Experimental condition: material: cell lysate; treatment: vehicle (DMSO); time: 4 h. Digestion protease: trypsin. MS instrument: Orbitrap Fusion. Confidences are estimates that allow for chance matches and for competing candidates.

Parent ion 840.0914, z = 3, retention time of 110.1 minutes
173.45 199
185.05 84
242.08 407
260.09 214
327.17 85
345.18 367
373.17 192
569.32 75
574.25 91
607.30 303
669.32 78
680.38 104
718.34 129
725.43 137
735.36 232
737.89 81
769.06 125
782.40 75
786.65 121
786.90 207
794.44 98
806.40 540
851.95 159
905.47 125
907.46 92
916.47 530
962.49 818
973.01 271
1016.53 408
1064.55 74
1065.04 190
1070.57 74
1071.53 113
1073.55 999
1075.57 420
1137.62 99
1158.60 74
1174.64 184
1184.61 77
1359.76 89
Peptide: DSGINSIEDLDGKVIGVAQGSTSQK
Certainty: 0.99
Mods: none
Elemental formula: C104H176N30O42
Theoretical neutral mass: 2517.2558 Da
Mass error: -1.4 ppm
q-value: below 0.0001
Order not fixed by the main ion series: D1-S2, G12-K13, G20-K25
Peak identities: 1073.55 [y21++] | 962.49 [y10] | 806.40 [y8] | 916.47 [y18++] | 1075.57 [y11] | 1016.53 [y20++] | 242.08 [b3-H2O] | 345.18 [y3-NH3] | 607.30 [y6] | 973.01 [y19++] | 735.36 [y7] | 260.09 [b3] | 373.17 [b4] | 1065.04 [y21-NH3++] | 1174.64 [y12] | 851.95 [y17++] | 718.34 [y7-NH3] | 905.47 [y9] | 680.38 [y14++] | 794.44 [y16++] | 907.46 [y18-H2O++] | 574.25 [b6] | 1359.76 [y14] | 185.05 [b2-H2O] | 737.89 [y15++] | 669.32 [b7-H2O] | 1158.60 [y23++] | 1064.55 [y21-H2O++]